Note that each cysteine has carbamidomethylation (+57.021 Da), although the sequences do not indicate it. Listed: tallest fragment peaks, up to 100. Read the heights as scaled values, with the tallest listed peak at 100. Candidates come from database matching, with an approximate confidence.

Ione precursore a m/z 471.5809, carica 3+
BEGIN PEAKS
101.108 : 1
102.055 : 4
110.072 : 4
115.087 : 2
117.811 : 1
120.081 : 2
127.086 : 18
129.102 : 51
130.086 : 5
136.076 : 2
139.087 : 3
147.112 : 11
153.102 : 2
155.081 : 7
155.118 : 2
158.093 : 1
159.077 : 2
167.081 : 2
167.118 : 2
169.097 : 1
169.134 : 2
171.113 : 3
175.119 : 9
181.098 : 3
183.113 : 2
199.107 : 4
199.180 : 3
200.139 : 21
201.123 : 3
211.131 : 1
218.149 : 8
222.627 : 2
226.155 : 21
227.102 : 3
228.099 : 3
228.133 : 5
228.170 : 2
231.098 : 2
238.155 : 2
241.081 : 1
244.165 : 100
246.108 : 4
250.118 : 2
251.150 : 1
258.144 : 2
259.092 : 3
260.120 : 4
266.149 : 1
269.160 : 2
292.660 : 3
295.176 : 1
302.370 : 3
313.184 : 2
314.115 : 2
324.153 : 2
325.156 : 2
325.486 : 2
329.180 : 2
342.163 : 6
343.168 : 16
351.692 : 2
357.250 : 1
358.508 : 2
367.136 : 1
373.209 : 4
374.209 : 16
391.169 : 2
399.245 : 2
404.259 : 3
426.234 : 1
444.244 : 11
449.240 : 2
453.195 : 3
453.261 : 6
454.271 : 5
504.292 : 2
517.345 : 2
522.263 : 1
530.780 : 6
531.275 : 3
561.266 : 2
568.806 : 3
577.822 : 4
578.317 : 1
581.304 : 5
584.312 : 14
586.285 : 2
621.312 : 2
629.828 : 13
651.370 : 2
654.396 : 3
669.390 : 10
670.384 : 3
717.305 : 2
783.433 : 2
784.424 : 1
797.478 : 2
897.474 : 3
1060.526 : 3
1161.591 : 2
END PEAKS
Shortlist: {"GPPTYNEHITKR": "99%"}
Mods: none
Intensity explained: 18%
Bond coverage: 9 of 11
Stretches of unproven order: G1-P2, T10-K11
Fragment matches:
101.11: K immonium
102.06: E immonium
110.07: H immonium
127.09: a_2
136.08: Y immonium
155.08: b_2
158.09: y_1-NH3
175.12: y_1
404.26: y_3
449.24: y_7++
517.35: y_4
522.26: y_8-NH3++
530.78: y_8++
531.28: y_8++ M+1
581.30: y_9++
621.31: y_10-NH3++
629.83: y_10++
654.40: y_5
783.43: y_6
784.42: y_6 M+1
897.47: y_7
1060.53: y_8
1161.59: y_9

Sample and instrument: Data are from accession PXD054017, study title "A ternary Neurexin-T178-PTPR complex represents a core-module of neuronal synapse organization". Species listed for the study: Mus musculus and Rattus norvegicus. Sample conditions: material: brain membrane fraction; treatment: none (input membranes); method: Q Exactive HF-X, HCD top25. Proteins were subjected to digestion with trypsin. For these spectra the fragmentation method was HCD.